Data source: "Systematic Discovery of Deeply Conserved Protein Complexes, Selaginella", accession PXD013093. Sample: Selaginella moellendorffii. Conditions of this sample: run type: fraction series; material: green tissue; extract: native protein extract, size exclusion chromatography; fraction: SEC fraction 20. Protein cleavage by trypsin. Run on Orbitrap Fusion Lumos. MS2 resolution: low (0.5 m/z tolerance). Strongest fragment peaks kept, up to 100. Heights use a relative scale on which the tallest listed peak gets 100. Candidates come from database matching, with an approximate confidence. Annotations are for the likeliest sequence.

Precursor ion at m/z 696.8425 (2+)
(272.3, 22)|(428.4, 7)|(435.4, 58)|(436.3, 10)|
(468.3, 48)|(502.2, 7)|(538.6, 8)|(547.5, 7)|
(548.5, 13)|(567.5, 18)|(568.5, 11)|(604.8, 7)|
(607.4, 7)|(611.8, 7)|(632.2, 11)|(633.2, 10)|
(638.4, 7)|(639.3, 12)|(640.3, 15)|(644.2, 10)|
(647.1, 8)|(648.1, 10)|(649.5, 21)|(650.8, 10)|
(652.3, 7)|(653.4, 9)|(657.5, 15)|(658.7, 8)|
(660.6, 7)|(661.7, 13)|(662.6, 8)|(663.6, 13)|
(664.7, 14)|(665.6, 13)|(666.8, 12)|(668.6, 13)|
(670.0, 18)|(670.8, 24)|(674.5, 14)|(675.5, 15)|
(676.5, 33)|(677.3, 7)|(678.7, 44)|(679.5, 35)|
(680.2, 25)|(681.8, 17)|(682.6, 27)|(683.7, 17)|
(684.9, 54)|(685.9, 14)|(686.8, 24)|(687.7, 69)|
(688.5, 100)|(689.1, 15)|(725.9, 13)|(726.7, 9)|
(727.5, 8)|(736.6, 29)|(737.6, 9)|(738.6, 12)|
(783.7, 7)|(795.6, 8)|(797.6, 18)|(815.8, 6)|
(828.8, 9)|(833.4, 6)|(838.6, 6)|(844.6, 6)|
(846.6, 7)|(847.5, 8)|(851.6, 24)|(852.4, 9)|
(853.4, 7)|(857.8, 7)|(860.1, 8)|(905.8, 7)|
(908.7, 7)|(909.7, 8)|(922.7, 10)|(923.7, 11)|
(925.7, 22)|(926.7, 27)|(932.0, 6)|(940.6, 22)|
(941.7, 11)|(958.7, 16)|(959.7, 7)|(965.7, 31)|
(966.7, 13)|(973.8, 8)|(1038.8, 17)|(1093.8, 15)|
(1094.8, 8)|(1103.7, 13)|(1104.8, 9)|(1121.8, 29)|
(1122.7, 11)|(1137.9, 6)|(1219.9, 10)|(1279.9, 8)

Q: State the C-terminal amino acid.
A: It is arginine (R).

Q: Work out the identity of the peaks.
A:
  435.4 y3 +YPR
  548.5 y4 +L
  649.5 y5 +T
  736.6 y6 +S
  851.6 y7 +D
  965.7 y8 +N
  1093.8 y9 +Q
  547.5 y9 2+
  428.4 b4
  657.5 b6 +ND
  958.7 b9 +STL
  1121.8 b10 +Y
  639.3 b6-H2O
  727.5 b7-NH3
  940.6 b9-H2O
  272.3 y2 or a3
  687.7 p-H2O 2+
  436.3 y3 iso1
  658.7 b6 iso1
  737.6 y6 iso1
  852.4 y7 iso1
  941.7 b9-H2O iso1
  959.7 b9 iso1
  966.7 y8 iso1
  1094.8 y9 iso1
  1122.7 b10 iso1

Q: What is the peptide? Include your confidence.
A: {"IGEQNDSTLYPR": "99%"}